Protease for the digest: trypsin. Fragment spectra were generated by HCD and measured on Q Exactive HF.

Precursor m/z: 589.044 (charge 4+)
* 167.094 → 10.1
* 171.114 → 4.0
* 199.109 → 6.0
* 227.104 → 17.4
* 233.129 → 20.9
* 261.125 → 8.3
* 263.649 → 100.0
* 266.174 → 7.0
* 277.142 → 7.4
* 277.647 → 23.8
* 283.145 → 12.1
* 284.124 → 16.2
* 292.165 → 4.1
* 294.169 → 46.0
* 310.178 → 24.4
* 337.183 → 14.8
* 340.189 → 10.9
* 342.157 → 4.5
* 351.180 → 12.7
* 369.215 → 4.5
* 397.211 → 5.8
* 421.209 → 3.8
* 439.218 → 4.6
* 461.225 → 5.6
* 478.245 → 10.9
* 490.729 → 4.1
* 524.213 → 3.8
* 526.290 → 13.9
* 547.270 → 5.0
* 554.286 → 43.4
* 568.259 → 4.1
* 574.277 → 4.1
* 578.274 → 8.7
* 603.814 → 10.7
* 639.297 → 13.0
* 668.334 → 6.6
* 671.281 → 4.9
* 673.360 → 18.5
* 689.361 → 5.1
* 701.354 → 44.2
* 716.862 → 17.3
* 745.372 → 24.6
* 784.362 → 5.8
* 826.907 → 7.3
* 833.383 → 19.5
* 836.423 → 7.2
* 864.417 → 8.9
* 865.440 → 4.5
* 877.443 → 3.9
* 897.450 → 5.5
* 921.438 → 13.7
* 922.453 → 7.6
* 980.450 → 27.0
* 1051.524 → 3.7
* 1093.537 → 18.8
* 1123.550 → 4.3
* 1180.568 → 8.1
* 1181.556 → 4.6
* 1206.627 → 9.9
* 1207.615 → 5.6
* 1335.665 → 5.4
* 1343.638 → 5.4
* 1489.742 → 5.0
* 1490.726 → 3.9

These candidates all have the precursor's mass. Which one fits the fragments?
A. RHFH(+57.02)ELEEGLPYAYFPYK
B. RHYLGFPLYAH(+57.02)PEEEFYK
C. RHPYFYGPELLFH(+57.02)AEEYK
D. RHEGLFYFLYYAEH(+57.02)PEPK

C, which is RHPYFYGPELLFH(+57.02)AEEYK. For the b and y ions, the match counts are 5 for A, 3 for B, 27 for C and 4 for D.

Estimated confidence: 90%
Peak labels:
b2	294.169
b5	701.354
b4	554.286
y7	980.450
y12^2	745.372
y2	310.178
b4^2	277.647
PY-CO internal	233.129
y6	833.383
y8	1093.537
a5	673.360
PE internal	227.104
y11^2	716.862
GPE internal	284.124
a4	526.290
b7	921.438
y5	639.297
b5^2	351.180
y11^3	478.245
PEL internal	340.189
y9^2	603.814
y9	1206.627
b6	864.417
PY internal	261.125
b2-NH3	277.142
y13^2	826.907
a6	836.423
a2	266.174
y10^2	668.334
PE-CO internal	199.109
GPEL internal	397.211
b7^2	461.225
y10	1335.665
y8^2	547.270
y12	1489.742
y3	439.218
FH(+57.02) internal	342.157
y7^2	490.729
b9^2	574.277
y4	568.259
y2-H2O	292.165
H(+57.02)AEE internal	524.213
y3-H2O	421.209